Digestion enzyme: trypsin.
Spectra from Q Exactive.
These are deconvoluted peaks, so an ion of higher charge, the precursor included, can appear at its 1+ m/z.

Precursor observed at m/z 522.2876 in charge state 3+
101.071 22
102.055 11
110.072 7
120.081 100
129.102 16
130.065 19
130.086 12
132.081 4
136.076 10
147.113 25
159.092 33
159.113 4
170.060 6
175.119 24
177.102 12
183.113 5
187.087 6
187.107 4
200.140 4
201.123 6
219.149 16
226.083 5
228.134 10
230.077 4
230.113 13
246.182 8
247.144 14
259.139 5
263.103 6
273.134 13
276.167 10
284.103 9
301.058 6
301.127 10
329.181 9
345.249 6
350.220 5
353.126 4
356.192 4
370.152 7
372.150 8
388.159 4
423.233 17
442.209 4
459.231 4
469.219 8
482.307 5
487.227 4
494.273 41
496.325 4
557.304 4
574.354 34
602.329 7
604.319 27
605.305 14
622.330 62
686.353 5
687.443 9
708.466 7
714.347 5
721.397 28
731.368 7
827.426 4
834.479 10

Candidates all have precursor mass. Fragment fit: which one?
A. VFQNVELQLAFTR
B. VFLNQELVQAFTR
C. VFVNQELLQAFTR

VFLNQELVQAFTR, candidate B. Matched fragment ions of the b and y series: 5 for A, 10 for B and 6 for C.

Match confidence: 0.99
Annotated peaks: 101.071 = immonium Q, 102.055 = immonium E, 120.081 = immonium F, 175.119 = y1, 200.140 = internal LN-CO, 219.149 = a2, 228.134 = internal LN, 247.144 = b2, 259.139 = y2-NH3, 276.167 = y2, 356.192 = internal LNQ, 372.150 = internal NQE, 423.233 = y3, 494.273 = y4, 602.329 = b5, 604.319 = y5-H2O, 605.305 = y5-NH3, 622.330 = y5, 714.347 = b6-NH3, 721.397 = y6, 731.368 = b6, 827.426 = b7-NH3, 834.479 = y7